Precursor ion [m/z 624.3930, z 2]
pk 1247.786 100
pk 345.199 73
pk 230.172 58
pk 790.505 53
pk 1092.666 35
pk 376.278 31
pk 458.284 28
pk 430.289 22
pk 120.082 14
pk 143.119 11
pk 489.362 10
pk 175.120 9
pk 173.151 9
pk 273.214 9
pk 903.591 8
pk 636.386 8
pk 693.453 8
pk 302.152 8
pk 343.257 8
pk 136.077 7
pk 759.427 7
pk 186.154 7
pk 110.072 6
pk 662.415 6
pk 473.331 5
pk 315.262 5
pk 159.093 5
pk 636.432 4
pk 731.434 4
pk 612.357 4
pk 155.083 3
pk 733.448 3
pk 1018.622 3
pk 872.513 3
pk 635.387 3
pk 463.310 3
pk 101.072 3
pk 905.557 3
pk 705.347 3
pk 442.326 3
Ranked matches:
1. [TMT6plex]-DIPGFIK[TMT6plex] [confident]
Intensity explained: 74%
From protein: Long-chain-fatty-acid--CoA ligase (fadD3, Q0K6K9)
Location: 290-296
Species: Cupriavidus necator
Measured neutral mass: 1246.771 Da
Residues the ladder does not order: none
Peak labels: 120.082 = imm. F | 155.083 = internal-PG | 230.172 = tag ion | 302.152 = internal-PGF | 345.199 = b1 | 376.278 = y1 | 430.289 = a2 | 458.284 = b2 | 489.362 = y2 | 612.357 = b4 | 636.432 = y3 | 693.453 = y4 | 731.434 = a5 | 759.427 = b5 | 790.505 = y5 | 872.513 = b6 | 903.591 = y6 | 1247.786 = prec

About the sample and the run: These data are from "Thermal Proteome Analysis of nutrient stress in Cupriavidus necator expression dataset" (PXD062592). Derived from Cupriavidus necator H16. The study examines how Cupriavidus necator H16 responds to nitrogen limitation, which induces PHA bioplastic production. Cells were grown 48 h in minimal gluconate medium with full or limited ammonium. They were compared by expression proteomics and by TMT-labelled thermal proteome profiling of intact cells across a heat gradient. Conditions of this sample: strain: H16; material: cells. Proteins were proteolysed with trypsin. Analysis was carried out on Q Exactive. Where isotope peaks gave a fragment's charge, it was converted to its singly charged m/z.